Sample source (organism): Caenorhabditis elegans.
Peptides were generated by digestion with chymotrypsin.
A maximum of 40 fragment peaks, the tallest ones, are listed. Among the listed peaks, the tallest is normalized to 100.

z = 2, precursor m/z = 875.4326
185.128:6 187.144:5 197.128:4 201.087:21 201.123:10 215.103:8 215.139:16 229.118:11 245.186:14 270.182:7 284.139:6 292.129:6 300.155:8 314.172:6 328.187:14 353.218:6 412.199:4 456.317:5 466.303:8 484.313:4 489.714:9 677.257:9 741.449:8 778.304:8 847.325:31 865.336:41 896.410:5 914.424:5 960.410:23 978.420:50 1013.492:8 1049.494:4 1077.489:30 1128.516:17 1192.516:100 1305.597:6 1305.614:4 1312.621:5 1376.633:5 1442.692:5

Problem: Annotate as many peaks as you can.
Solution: 185.128: internal LA; 201.087: internal AE; 201.123: internal SL; 215.103: internal VD; 229.118: internal DL; 245.186: y_2; 300.155: internal DLA; 314.172: internal LAE; 328.187: internal LVD; 489.714: b_9²⁺; 677.257: b_6; 778.304: b_7; 847.325: b_8-H2O; 865.336: b_8; 914.424: b_9-CH4SO; 960.410: b_9-H2O; 978.420: b_9; 1013.492: b_10-CH4SO; 1049.494: a_10; 1077.489: b_10; 1128.516: b_11-CH4SO; 1192.516: b_11; 1305.597: b_12; 1376.633: b_13

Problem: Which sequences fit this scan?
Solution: KGNM[Oxidation]DDTSLVDLAELL
ID confidence: very high, 99%
Other candidates: n/a